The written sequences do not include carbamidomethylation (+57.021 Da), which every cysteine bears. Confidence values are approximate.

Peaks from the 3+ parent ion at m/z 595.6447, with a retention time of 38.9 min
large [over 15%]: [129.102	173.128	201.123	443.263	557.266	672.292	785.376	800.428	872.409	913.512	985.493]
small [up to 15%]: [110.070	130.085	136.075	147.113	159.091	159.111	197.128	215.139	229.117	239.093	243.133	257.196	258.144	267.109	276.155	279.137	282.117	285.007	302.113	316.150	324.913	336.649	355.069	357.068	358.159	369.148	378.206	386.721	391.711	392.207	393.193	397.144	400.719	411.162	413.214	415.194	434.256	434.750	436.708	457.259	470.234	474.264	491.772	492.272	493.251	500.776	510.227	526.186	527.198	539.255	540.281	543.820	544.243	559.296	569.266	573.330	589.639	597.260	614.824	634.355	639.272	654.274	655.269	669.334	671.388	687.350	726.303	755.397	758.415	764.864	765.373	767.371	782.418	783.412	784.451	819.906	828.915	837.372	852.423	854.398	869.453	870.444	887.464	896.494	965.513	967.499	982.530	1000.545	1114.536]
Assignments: 147.113 = y1, 276.155 = y2, 413.214 = y3, 470.234 = y4, 557.266 = y5, 279.137 = y5 2+, 672.292 = y6, 336.649 = y6 2+, 785.376 = y7, 393.193 = y7 2+, 872.409 = y8, 436.708 = y8 2+, 985.493 = y9, 493.251 = y9 2+, 1114.536 = y10, 764.864 = y13 2+, 828.915 = y14 2+, 257.196 = b2, 129.102 = b2 2+, 671.388 = b5, 800.428 = b6, 400.719 = b6 2+, 913.512 = b7, 457.259 = b7 2+, 1000.545 = b8, 500.776 = b8 2+, 614.824 = b10 2+, 819.906 = b14 2+, 130.085 = y1-NH3, 258.144 = y2-H2O, 539.255 = y5-H2O, 655.269 = y6-NH3, 767.371 = y7-H2O, 854.398 = y8-H2O, 782.418 = b6-H2O, 391.711 = b6-H2O 2+, 392.207 = b6-NH3 2+, 982.530 = b8-H2O, 491.772 = b8-H2O 2+, 589.639 = p-H2O 3+, 173.128 = internal IS-CO, 201.123 = internal IS, 215.139 = internal LE-CO, 229.117 = internal DL, 243.133 = internal LE, 267.109 = internal HE, 282.117 = internal SGH, 302.113 = internal WD, 316.150 = internal SLD, 358.159 = internal DLE, 397.144 = internal DSGH, 411.162 = internal SGHE, 415.194 = internal WDL, 110.070 = imm. H, 159.091 = imm. W, 492.272 = b8-H2O 2+ isotope
Possible identities:
  KKWDLEISLDSGHEK (likely, 70%)
  KKWN[Deamidated]LEISLDSGHEK (long shot, 20%)
More than one sequence is compatible with the scan.
Precursor neutral mass: 1783.912 Da

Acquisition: The biological source of the sample is Homo sapiens. Digested with trypsin. Dissociation method: HCD.